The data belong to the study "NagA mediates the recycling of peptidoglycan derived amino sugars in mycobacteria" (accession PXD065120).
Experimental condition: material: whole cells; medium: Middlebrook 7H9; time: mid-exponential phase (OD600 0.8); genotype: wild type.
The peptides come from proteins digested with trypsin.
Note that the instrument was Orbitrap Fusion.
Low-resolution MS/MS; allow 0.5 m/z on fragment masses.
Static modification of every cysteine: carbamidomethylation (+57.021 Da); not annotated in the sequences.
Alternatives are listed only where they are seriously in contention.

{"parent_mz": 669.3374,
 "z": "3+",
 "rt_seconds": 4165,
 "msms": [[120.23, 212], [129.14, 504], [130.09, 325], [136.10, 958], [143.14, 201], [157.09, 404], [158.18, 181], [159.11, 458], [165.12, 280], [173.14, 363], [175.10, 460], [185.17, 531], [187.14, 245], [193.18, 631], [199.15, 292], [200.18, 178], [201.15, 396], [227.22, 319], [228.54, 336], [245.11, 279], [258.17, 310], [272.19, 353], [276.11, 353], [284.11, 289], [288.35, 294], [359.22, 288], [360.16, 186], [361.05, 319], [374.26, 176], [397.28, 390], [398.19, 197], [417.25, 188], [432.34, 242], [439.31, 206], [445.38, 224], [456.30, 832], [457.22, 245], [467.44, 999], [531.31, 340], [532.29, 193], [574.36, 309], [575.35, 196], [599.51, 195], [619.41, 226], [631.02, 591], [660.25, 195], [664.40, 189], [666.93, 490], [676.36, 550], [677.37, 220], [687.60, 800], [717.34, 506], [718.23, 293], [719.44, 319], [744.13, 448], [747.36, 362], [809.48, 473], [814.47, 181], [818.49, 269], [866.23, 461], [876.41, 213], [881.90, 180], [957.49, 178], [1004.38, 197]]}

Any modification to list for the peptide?
Modifications to report: none.

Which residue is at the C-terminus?
Arginine, i.e. R.

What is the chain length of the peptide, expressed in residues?
The peptide is 20 residues long.

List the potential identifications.
DKGVVGFDIAGAEAGYPPSR
Confidence: secure, 99%

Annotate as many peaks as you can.
136.10 immonium Y | 456.30 y4 | 676.36 y6 | 175.10 y1 | 157.09 y1-18 | 747.36 y7 | 284.11 b3-17 | 359.22 y3 | 245.11 y2-17 | 818.49 b8 | 457.22 y4 iso1 | 619.41 y5 | 677.37 y6 iso1 | 876.41 y8 | 120.23 immonium F | 1004.38 y10 | 881.90 y18^2+ | 374.26 y7^2+

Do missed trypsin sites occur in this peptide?
Uncut after K2; total 1.